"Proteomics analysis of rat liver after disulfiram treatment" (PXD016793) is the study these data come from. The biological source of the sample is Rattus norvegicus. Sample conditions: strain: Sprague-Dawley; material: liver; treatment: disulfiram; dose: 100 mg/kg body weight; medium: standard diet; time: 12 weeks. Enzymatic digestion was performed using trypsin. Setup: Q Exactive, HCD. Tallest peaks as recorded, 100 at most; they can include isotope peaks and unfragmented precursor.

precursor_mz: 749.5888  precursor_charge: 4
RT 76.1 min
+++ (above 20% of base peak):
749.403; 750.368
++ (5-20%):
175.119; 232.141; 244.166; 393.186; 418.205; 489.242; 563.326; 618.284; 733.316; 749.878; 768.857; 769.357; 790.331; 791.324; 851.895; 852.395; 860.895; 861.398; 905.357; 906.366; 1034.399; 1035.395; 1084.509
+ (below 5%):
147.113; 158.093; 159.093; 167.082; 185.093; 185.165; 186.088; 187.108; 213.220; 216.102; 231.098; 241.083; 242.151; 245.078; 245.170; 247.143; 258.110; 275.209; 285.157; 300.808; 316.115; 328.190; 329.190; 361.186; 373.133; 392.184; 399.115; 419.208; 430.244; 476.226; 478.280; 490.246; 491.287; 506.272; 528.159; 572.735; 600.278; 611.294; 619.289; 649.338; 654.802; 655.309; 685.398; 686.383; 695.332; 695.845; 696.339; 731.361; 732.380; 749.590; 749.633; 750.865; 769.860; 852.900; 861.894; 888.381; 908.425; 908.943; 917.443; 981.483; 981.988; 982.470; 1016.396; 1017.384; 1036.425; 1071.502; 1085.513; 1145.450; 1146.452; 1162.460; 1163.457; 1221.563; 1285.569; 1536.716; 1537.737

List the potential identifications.
FPDREENPVHSVEPSIQEN(deam)GDEAGEGR
Conf.: confident

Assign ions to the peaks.
  158.093 y1-17
  167.082 int. PS-18
  175.119 y1
  185.093 int. PS
  187.108 int. SV
  232.141 y2
  242.151 int. IQ
  245.078 int. EN(deam)
  258.110 int. QE
  316.115 int. DEA
  361.186 y3
  373.133 int. EEN
  418.205 y4
  419.208 y4 isotope
  489.242 y5
  490.246 y5 isotope
  572.735 y11-18(2+)
  600.278 y6-18
  611.294 b10(2+)
  618.284 y6
  619.289 y6 isotope
  654.802 b11(2+)
  655.309 b11(2+) isotope
  695.332 b12-18(2+)
  733.316 y7
  749.590 precursor(4+)
  768.857 b13(2+)
  769.357 b13(2+) isotope
  769.860 b13(2+) 2nd isotope
  790.331 y8
  851.895 b15-18(2+)
  852.395 b15-18(2+) isotope
  852.900 b15-18(2+) 2nd isotope
  860.895 b15(2+)
  861.398 b15(2+) isotope
  861.894 b15(2+) 2nd isotope
  888.381 b7
  905.357 y9
  906.366 y9 isotope
  908.425 b16-18(2+)
  908.943 b16-17(2+)
  917.443 b16(2+)
  981.483 b17(2+)
  981.988 b17(2+) isotope
  1016.396 y10-18
  1017.384 y10-17
  1034.399 y10
  1035.395 y10 isotope
  1084.509 b9
  1085.513 b9 isotope
  1145.450 y11-17
  1146.452 y11-17 isotope
  1162.460 y11
  1163.457 y11 isotope
  1221.563 b10
  1536.716 b13